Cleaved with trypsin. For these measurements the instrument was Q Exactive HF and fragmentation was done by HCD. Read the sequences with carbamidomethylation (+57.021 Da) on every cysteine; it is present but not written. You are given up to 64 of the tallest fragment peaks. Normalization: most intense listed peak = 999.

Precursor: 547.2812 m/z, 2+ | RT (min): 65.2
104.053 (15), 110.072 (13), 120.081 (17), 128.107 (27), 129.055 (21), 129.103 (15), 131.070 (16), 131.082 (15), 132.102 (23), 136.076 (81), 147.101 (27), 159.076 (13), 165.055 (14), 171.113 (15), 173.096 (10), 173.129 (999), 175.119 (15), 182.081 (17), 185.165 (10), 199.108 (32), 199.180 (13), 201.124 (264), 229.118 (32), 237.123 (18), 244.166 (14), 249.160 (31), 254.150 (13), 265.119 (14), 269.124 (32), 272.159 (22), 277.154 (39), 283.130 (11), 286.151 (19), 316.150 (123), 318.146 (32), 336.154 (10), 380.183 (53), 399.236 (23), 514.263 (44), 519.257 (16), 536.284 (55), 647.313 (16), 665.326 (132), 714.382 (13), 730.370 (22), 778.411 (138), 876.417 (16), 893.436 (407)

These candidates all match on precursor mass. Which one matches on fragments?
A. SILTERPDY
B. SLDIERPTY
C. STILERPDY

Selected: B, SLDIERPTY. The b and y ion matches total 4 for A, 10 for B and 2 for C.

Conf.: 99%
Matched peaks:
136.076 → immonium Y
171.113 → internal PT-CO
173.129 → a2
182.081 → y1
199.108 → internal PT
201.124 → b2
229.118 → internal LD
265.119 → y2-H2O
283.130 → y2
286.151 → internal ER
316.150 → b3
380.183 → y3
399.236 → internal IER
514.263 → internal DIER
519.257 → y4-NH3
536.284 → y4
647.313 → y5-H2O
665.326 → y5
714.382 → b6
778.411 → y6
876.417 → y7-NH3
893.436 → y7